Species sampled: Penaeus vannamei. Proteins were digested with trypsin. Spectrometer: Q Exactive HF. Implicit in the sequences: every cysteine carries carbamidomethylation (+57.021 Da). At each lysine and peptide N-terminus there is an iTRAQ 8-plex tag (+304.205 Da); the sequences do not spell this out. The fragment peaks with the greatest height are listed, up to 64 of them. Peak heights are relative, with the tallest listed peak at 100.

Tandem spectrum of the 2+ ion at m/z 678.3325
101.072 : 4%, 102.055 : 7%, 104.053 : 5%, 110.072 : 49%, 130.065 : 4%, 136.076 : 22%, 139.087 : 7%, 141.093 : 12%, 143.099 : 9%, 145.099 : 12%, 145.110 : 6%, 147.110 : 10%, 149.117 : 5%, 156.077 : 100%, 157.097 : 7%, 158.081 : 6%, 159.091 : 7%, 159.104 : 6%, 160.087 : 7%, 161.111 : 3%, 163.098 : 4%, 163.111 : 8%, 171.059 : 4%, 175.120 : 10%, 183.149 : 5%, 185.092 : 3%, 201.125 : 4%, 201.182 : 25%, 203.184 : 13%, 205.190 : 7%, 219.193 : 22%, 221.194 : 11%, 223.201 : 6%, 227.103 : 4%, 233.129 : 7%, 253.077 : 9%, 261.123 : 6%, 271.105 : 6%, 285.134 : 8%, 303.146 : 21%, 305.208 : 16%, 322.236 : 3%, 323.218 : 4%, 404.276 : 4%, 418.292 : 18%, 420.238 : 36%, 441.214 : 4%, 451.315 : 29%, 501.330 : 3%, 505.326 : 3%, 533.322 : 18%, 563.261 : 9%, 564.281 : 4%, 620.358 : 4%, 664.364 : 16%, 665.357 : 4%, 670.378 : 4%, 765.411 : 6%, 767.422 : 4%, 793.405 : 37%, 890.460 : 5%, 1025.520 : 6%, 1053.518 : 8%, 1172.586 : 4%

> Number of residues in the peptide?
8 amino acid residues.

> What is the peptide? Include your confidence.
1) DIMEPYFH - 99%

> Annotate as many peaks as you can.
y(1) at 156.08, H immonium at 110.07, b(4) at 793.41, b(1) at 420.24, Y immonium at 136.08, y(2) at 303.15, b(2) at 533.32, b(3) at 664.36, y(4) at 563.26, y(2)-H2O at 285.13, b(6) at 1053.52, E immonium at 102.06, internal PY-CO at 233.13, internal PY at 261.12, a(4) at 765.41, a(6) at 1025.52, b(5) at 890.46, M immonium at 104.05, internal EP at 227.10, a(2) at 505.33

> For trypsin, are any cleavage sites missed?
No missed sites.

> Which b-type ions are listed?
b1, b2, b3, b4, b5 and b6.